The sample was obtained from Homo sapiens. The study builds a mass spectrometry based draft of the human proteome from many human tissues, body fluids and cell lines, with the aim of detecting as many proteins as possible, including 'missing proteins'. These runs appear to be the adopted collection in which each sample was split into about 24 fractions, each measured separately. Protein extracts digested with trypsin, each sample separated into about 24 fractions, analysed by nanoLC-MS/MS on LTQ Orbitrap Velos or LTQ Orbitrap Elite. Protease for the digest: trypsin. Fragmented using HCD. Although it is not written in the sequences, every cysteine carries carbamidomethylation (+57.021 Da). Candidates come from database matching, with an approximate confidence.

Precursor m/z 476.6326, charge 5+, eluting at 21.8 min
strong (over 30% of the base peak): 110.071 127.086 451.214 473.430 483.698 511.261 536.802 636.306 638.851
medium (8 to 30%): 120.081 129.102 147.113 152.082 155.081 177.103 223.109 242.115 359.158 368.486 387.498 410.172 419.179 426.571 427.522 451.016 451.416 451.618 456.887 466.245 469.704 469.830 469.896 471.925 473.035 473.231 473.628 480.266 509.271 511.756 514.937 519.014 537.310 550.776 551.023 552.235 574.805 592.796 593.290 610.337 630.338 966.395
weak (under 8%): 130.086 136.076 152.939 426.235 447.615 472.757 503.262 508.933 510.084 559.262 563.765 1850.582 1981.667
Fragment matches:
m/z 110.071: H immonium
m/z 120.081: F immonium
m/z 129.102: y1-H2O
m/z 130.086: y1-NH3
m/z 147.113: y1
m/z 152.082: a1
m/z 368.486: b8+++
m/z 387.498: b9+++
m/z 410.172: a3
m/z 419.179: b6++
m/z 426.235: y10+++
m/z 471.925: y11+++
m/z 473.035: prec-H2O^5
m/z 473.231: prec-NH3^5
m/z 473.430: prec-NH3^5 13C
m/z 473.628: prec-NH3^5 13C2
m/z 480.266: y7++
m/z 483.698: b7++
m/z 514.937: y12+++
m/z 536.802: y8++
m/z 552.235: b8++
m/z 610.337: y9++
m/z 630.338: y10-NH3++
m/z 638.851: y10++
m/z 966.395: b7
Putative peptide: (+42.01)-HEERQDEHGFISREFHRK
Conf.: 90%
Could also be: none
Modifications: acetylation on the N-terminus
Formula: C102H151N35O32
Backbone bonds with an ion: 7 of 17
Protein: Alpha-crystallin B chain (CRYAB, P02511)